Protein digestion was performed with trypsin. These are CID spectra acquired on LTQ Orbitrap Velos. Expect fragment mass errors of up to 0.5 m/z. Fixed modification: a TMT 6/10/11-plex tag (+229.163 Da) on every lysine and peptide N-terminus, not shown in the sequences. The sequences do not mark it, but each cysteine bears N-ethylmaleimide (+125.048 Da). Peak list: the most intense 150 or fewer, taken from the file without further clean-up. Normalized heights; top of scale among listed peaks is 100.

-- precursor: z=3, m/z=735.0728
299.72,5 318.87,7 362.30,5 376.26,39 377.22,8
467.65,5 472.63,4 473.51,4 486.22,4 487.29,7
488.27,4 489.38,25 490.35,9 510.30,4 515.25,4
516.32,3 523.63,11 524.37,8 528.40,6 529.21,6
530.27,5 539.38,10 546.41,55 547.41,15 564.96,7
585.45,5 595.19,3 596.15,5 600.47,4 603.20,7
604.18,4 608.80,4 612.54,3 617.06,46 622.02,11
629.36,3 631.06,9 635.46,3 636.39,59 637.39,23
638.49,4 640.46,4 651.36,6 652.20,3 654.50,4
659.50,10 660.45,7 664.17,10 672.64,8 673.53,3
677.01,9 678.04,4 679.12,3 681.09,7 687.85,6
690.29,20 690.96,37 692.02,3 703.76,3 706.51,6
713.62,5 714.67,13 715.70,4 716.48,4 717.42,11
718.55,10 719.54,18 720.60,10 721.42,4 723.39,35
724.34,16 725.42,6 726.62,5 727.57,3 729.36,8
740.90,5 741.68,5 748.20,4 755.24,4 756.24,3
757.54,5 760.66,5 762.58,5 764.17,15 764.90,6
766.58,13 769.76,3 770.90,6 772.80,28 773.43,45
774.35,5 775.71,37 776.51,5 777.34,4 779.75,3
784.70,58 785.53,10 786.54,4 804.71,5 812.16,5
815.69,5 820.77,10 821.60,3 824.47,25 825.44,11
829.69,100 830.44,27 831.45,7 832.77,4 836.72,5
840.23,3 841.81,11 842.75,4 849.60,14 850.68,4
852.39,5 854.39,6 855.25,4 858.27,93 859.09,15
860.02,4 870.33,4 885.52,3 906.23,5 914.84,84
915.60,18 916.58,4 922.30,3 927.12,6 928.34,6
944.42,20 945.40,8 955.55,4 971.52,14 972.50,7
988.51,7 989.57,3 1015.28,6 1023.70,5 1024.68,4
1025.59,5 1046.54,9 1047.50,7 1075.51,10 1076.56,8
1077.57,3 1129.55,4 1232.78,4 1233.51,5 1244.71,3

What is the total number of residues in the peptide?
Number of residues: 14.

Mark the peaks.
376.26,y1
539.38,y2
636.39,y3
723.39,y4
824.47,y5
971.52,y6
1046.54,b7
1232.78,b8
617.06,b8++
690.29,b9++
784.70,b11++
914.84,b13++
377.22,y1 iso1
637.39,y3 iso1
724.34,y4 iso1
825.44,y5 iso1
972.50,y6 iso1
1047.50,b7 iso1

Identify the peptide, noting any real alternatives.
RPDTSFLWFTSPYK
Chance of being right: 99%
Could also be: -

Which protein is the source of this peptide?
Dysferlin (Dysf, Q9ESD7), residues 2030 to 2043.

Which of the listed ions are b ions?
b7, b8, b9, b11 and b13.

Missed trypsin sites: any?
Missed cleavages: none.